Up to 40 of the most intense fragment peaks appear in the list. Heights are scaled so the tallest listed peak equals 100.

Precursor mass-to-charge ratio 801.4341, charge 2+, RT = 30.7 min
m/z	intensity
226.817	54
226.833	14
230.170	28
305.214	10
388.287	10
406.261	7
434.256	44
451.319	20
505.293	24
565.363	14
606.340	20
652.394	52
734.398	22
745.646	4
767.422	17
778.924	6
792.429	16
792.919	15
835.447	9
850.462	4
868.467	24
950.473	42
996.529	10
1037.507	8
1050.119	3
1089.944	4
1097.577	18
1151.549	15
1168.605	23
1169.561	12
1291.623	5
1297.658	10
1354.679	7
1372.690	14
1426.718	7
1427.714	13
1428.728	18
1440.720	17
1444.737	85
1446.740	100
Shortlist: {"[TMTpro]-EATQTDSNK[TMTpro]": 0.99}
Formula: C54[13C]14H114N14[15N]4O25
Theoretical neutral mass: 1600.8554 Da
Cleavages seen: 8 of 8
Stretches of unproven order: none
Fragment ions:
  305.214 cleaved tag
  406.261 a1
  434.256 b1
  451.319 y1
  505.293 b2
  565.363 y2
  606.340 b3
  652.394 y3
  734.398 b4
  767.422 y4
  792.429 precursor-18^2
  792.919 precursor-17^2
  835.447 b5
  850.462 y5-18
  868.467 y5
  950.473 b6
  996.529 y6
  1037.507 b7
  1097.577 y7
  1151.549 b8
  1168.605 y8

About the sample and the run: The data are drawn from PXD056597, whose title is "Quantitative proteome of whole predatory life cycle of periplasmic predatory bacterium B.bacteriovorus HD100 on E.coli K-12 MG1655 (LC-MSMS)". Organism: Bdellovibrio bacteriovorus HD100. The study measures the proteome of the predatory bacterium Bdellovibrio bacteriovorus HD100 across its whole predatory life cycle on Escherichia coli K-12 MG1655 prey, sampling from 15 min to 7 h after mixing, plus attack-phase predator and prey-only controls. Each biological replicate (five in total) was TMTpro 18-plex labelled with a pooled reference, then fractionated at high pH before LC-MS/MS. Sample details: strain: HD100 and K-12 MG1655; material: cell pellet; genotype: wild type; medium: Ca/HEPES buffer. Protease for the digest: trypsin. The mass spectrometer used for acquisition was Orbitrap Fusion Lumos.